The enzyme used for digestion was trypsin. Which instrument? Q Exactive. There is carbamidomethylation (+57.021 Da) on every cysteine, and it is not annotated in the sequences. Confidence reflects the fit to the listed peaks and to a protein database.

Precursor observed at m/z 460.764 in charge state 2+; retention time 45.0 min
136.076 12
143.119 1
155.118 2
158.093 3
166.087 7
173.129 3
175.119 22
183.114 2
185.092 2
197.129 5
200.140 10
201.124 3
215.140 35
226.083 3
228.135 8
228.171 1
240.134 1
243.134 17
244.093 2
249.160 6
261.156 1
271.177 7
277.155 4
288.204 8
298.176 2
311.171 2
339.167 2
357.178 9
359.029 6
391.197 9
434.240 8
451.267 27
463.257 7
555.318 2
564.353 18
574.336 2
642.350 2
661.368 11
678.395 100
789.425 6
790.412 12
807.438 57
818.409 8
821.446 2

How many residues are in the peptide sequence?
7 residues.

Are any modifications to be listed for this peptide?
No, nothing to report.

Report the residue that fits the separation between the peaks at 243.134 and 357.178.
That is a gap of 114.044, so it matches asparagine (N) (residue mass 114.043).

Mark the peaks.
175.119 -> y1+ +R, 288.204 -> y2+ +L, 451.267 -> y3+ +Y, 564.353 -> y4+ +I, 678.395 -> y5+ +N, 807.438 -> y6+ +E, 243.134 -> b2+ +IE, 357.178 -> b3+ +N, 158.093 -> y1-NH3+, 271.177 -> y2-NH3+, 434.240 -> y3-NH3+, 661.368 -> y5-NH3+, 789.425 -> y6-H2O+, 790.412 -> y6-NH3+, 339.167 -> b3-H2O+, 215.140 -> a2+, 200.140 -> internal NI-CO, 226.083 -> internal EN-H2O, 228.135 -> internal NI, 244.093 -> internal EN, 249.160 -> internal IY-CO, 277.155 -> internal IY, 391.197 -> internal NIY, 136.076 -> immonium Y

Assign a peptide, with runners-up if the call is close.
1. IENIYLR, probability 99%

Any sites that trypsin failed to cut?
Count: 0.